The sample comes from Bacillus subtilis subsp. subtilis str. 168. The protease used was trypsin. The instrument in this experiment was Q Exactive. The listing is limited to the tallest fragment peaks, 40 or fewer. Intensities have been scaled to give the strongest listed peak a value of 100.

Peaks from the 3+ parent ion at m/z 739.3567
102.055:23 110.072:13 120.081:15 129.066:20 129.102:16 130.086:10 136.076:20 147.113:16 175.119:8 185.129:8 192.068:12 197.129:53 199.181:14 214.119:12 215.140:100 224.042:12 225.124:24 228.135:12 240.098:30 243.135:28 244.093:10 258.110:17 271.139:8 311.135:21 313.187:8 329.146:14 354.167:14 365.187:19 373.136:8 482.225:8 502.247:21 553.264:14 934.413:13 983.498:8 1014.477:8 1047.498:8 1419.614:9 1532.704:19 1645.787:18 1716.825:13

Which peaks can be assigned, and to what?
215.140 = a2 | 240.098 = int(EQ-H2O) | 243.135 = b2 | 225.124 = b2-H2O | 102.055 = a1 | 311.135 = int(EQA-H2O) | 502.247 = y4 | 365.187 = y3 | 1532.704 = y13 | 1645.787 = y14 | 258.110 = int(EQ) | 129.102 = y1-H2O | 147.113 = y1 | 354.167 = b3-H2O | 553.264 = b5-H2O | 329.146 = int(EQA) | 934.413 = y8 | 110.072 = imm H | 1716.825 = y15 | 228.135 = int(LN) | 244.093 = int(NE) | 130.086 = y1-NH3 | 1419.614 = y12 | 482.225 = b4-H2O | 1047.498 = y9 | 185.129 = int(AL) | 373.136 = int(NEE) | 313.187 = int(QAL) | 983.498 = y9-CH4SO

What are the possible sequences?
EIEQALLNEEIDM(ox)AVHSMK 99%

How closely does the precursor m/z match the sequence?
The deviation from the calculated m/z of 739.3573 is -0.8 ppm.

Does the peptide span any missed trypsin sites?
Count: 0.